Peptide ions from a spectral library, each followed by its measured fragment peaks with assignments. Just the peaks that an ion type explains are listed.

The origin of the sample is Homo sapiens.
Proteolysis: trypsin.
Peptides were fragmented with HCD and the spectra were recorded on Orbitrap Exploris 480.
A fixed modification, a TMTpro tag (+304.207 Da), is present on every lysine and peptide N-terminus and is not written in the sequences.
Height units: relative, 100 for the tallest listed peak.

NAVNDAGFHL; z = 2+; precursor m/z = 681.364
(110.072, 100) immonium H
(120.082, 24) immonium F
(251.152, 10) y2-H2O
(269.163, 56) y2
(285.136, 5) int. FH
(305.217, 9) intact tag
(419.260, 12) b1
(473.254, 6) y4
(490.298, 22) b2
(544.292, 15) y5
(589.367, 20) b3
(615.817, 8) b9 2+
(672.358, 6) prec-H2O 2+
(703.412, 6) b4
(773.364, 5) y7
(818.438, 30) b5
(889.475, 13) b6
(946.498, 43) b7
(1065.572, 22) a8
(1093.567, 37) b8
Match probability: 99%

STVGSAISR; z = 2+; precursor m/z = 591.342
(112.086, 11) immonium R-NH3
(158.091, 19) y1-NH3
(175.118, 82) y1
(245.123, 38) y2-NH3
(262.149, 16) y2
(305.213, 17) intact tag
(358.207, 9) y3-NH3
(375.232, 6) y3
(392.244, 25) b1
(446.270, 7) y4
(493.292, 21) b2
(533.302, 5) y5
(564.363, 7) a3
(582.335, 75) prec-H2O 2+
(649.380, 17) b4
(689.390, 20) y7
(718.401, 18) b5-H2O
(736.412, 37) b5
(779.456, 10) a6
(789.439, 14) b6-H2O
(790.438, 29) y8
(807.448, 100) b6
(920.532, 36) b7
(1007.559, 20) b8
Match probability: 99%

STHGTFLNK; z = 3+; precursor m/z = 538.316
(110.071, 68) immonium H
(120.081, 26) immonium F
(159.076, 4) int. GT
(195.088, 4) int. HG
(305.214, 20) intact tag
(306.675, 8) b3-H2O 2+
(315.680, 66) b3 2+
(344.191, 98) b4 2+
(385.709, 100) b5-H2O 2+
(392.246, 12) b1
(394.715, 95) b5 2+
(451.320, 44) y1
(459.244, 26) b6-H2O 2+
(465.299, 6) a2
(468.249, 30) b6 2+
(475.283, 14) b2-H2O
(493.294, 50) b2
(524.791, 6) b7 2+
(532.311, 9) prec-H2O 3+
(548.336, 12) y2-NH3
(560.825, 4) y7 2+
(565.362, 94) y2
(602.358, 12) a3
(630.353, 21) b3
(678.447, 49) y3
(687.374, 7) b4
(760.427, 3) a5
(770.412, 3) b5-H2O
(788.422, 7) b5
(825.515, 24) y4
(926.562, 8) y5
(935.490, 5) b6
(983.584, 10) y6
Match probability: 99%

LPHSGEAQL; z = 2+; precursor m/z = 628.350
(110.072, 16) immonium H
(242.150, 12) y2-H2O
(243.135, 14) y2-NH3
(260.161, 6) y2
(274.104, 9) int. SGE
(305.215, 18) intact tag
(345.141, 7) int. SGEA
(370.225, 29) b4 2+
(389.731, 20) b5-H2O 2+
(390.304, 8) a1
(398.736, 24) b5 2+
(418.299, 65) b1
(454.252, 11) b6-H2O 2+
(463.258, 100) b6 2+
(489.770, 9) b7-H2O 2+
(498.776, 68) b7 2+
(508.216, 7) int. PHSGE
(515.351, 12) b2
(562.806, 27) b8 2+
(579.253, 8) int. PHSGEA
(619.839, 8) prec-NH3 2+
(624.416, 7) a3
(652.411, 24) b3
(838.406, 17) y8
(925.507, 8) b6
(996.547, 6) b7
Match probability: 99%

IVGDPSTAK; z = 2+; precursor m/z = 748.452
(305.214, 23) intact tag
(390.304, 17) a1
(395.247, 4) y5-H2O 2+
(418.298, 46) b1
(451.318, 21) y1
(517.366, 24) b2
(522.357, 11) y2
(574.387, 6) b3
(623.401, 7) y3
(689.415, 78) b4
(710.436, 4) y4
(739.445, 7) prec-H2O 2+
(789.477, 3) y5-H2O
(807.489, 100) y5
(873.497, 5) b6
(922.514, 4) y6
(974.549, 3) b7
(979.538, 19) y7
(1045.583, 5) b8
(1078.603, 20) y8
Match probability: 99%

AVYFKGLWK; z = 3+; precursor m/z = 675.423
(120.081, 19) immonium F
(136.075, 33) immonium Y
(305.214, 72) intact tag
(348.256, 28) a1
(376.251, 98) b1
(451.319, 87) y1
(475.319, 72) b2
(609.380, 43) b5 2+
(620.407, 25) y5 2+
(637.399, 100) y2
(637.890, 38) b6 2+
(638.381, 59) b3
(693.940, 28) y6 2+
(694.433, 65) b7 2+
(750.484, 26) y3
(775.472, 47) y7 2+
(785.452, 33) b4
(787.474, 35) b8 2+
(807.504, 100) y4
(825.007, 43) y8 2+
Match probability: 99%